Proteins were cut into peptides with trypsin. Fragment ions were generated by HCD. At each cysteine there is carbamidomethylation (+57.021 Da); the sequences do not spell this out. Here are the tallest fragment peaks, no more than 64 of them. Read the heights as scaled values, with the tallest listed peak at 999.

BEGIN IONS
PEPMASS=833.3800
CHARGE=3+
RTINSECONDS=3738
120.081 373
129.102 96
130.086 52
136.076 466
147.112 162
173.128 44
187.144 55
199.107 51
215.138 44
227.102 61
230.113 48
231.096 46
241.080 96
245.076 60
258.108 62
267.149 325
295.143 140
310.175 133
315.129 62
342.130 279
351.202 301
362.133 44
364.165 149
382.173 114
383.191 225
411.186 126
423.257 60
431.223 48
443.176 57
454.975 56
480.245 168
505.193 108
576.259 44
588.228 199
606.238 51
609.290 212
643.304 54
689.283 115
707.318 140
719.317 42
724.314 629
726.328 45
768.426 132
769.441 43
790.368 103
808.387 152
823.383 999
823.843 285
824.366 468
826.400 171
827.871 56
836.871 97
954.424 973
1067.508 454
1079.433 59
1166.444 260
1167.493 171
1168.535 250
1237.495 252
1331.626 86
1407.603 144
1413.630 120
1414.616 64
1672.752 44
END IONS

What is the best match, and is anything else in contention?
FFSLTETPEDYTLMVDEEGFK (prob. 0.99)

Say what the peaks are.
[(147.112, "y1"), (351.202, "y3"), (480.245, "y4"), (609.290, "y5"), (724.314, "y6"), (823.383, "y7"), (954.424, "y8"), (1067.508, "y9"), (1168.535, "y10"), (1331.626, "y11"), (1672.752, "y14"), (836.871, "y14^2+"), (295.143, "b2"), (382.173, "b3"), (826.400, "b7"), (129.102, "y1-H2O"), (130.086, "y1-NH3"), (576.259, "y10-NH3^2+"), (827.871, "y14-H2O^2+"), (364.165, "b3-H2O"), (808.387, "b7-H2O"), (1413.630, "b12-H2O"), (267.149, "a2"), (187.144, "int LT-CO"), (199.107, "int TP"), (215.138, "int LT"), (227.102, "int PE"), (231.096, "int TE"), (245.076, "int ED"), (342.130, "int PED"), (443.176, "int TPED"), (505.193, "int PEDY"), (606.238, "int PEDYT"), (120.081, "imm. F"), (136.076, "imm. Y")]

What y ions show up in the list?
y1, y3, y4, y5, y6, y7, y8, y9, y10, y11 and y14.

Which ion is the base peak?
m/z 823.383 is identified as y7, representing the last 7 residues (VDEEGFK), charge 1+.